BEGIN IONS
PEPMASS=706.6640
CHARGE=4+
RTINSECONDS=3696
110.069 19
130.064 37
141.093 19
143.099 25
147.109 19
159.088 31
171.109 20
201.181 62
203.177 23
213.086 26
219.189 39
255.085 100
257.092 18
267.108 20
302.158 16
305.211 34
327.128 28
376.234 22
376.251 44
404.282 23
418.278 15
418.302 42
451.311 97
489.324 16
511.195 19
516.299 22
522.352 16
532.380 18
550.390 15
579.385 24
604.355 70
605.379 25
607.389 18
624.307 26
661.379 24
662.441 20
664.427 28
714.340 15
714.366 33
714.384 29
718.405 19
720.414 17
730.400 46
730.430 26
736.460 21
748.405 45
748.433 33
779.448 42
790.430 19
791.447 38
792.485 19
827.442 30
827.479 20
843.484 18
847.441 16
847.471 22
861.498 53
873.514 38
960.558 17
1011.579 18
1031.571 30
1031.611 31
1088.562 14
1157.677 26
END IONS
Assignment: [+304.2054]-VEAGSIVAVFGLGTVGLAVAEGAK[+304.2054] [90%]
Elemental formula: C114[13C]14H215N31[15N]2O37
Monoisotopic mass: 2822.6367 Da
Intensity explained: 31%
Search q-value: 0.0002
Ion assignments: whole tag (305.21), b1 (404.28), y1 (451.31), y2 (522.35), y3 (579.39), b3 (604.36), b4 (661.38), a5 (720.41), b5-H2O (730.40), b5 (748.41), y5 (779.45), b6-H2O (843.48), y15++ (847.47), b6 (861.50), b7 (960.56), b8 (1031.61)

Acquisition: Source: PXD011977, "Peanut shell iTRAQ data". Sample source (organism): Arachis hypogaea. Recorded for this sample: run type: fraction series; material: shell; extract: high-pH reversed-phase peptide fraction; itraq channels: mixed treatment conditions. Enzymatic digestion was performed using trypsin. The spectra were recorded on TripleTOF 5600.